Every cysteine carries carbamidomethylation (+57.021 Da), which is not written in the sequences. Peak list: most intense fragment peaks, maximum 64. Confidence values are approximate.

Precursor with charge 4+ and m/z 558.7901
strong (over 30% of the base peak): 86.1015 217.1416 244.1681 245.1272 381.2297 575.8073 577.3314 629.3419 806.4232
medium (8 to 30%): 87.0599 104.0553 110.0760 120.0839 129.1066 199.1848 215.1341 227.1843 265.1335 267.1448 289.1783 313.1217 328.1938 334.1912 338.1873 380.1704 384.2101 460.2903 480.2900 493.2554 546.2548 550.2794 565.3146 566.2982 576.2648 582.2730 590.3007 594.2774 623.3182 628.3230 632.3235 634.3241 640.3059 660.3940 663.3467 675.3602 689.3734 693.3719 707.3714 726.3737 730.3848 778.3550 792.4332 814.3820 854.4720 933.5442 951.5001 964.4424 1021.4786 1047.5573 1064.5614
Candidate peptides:
1. MLINQHTLLFGGDTNPVHPK	very likely
Molecular formula: C100H158N28O28S
Monoisotopic mass: 2231.1521 Da
Precursor mass error: -9.3 ppm
Share of listed intensity explained: 21%
Bonds covered: 8 of 19
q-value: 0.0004
Source protein: [Pyruvate dehydrogenase (acetyl-transferring)] kinase isozyme 3, mitochondrial (PDK3, Q15120)
Residues: 163-182
Measured neutral mass: 2231.131 Da
Marked peaks:
| m/z | ion |
|---|---|
| 244.1681 | y2 |
| 381.2297 | y3 |
| 480.2900 | y4 |
| 289.1783 | y5++ |
| 792.4332 | y7 |
| 245.1272 | b2 |
| 951.5001 | b8 |
| 663.3467 | b12++ |
| 632.3235 | y12-H2O++ |
| 689.3734 | y13-NH3++ |
| 1047.5573 | b9-NH3 |
| 104.0553 | M immonium |

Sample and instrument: Species: Homo sapiens. Experimental condition: strain: induced pluripotent stem cell line 606A1, passage 46; material: cell lysate. Proteolytic enzyme: trypsin. Measurements were performed with TripleTOF 5600 as the instrument.